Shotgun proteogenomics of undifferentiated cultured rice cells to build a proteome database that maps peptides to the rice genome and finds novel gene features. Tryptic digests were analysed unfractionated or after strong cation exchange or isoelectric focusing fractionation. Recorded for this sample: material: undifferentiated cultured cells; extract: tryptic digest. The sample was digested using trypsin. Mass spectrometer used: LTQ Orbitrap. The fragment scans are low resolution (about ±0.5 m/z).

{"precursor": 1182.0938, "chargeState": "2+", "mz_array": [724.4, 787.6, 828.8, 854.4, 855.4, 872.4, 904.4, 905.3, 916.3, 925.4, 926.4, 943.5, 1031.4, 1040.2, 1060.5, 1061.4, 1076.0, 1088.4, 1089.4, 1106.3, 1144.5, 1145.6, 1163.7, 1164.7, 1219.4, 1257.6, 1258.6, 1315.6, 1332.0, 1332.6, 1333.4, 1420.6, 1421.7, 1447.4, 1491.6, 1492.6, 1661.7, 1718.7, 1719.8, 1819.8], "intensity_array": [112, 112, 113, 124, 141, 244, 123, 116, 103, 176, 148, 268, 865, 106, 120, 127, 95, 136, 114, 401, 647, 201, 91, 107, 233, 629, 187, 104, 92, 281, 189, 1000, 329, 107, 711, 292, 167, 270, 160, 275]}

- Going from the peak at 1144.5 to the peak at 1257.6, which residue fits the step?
  With a residue mass of 113.1, leucine or isoleucine (L/I) matches the gap of 113.1.

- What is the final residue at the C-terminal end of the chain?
  K (lysine).

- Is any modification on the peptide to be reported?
  No modifications to list.

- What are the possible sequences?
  {"NVAAGMTGGLAYILDEDDTLVPK": "almost certain"}

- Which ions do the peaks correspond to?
  y12 at 1420.6, y9 at 1031.4, y13 at 1491.6, y10 at 1144.5, y11 at 1257.6, b12 at 1106.3, y12 iso1 at 1421.7, y13 iso1 at 1492.6, b14 at 1332.6, y17 at 1819.8, y16 at 1718.7, b11 at 943.5, b10 at 872.4, b13 at 1219.4, y10 iso1 at 1145.6, y11 iso1 at 1258.6, b11-H2O at 925.4, y15 at 1661.7, y16 iso1 at 1719.8, b10-NH3 at 855.4, b12-H2O at 1088.4, b10-H2O at 854.4, y20++ at 1040.2, b14-NH3 at 1315.6, y8 at 916.3

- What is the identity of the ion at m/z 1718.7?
  The peak at m/z 1718.7 is assigned to y16, which represents the last 16 residues (GGLAYILDEDDTLVPK), charge 1+.

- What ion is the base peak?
  m/z: 1420.6 | Ion: y12 | Description: the last 12 residues (YILDEDDTLVPK), charge 1+

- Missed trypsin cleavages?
  Count: 0.

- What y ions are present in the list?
  y8, y9, y10, y11, y12, y13, y15, y16, y17 and y20.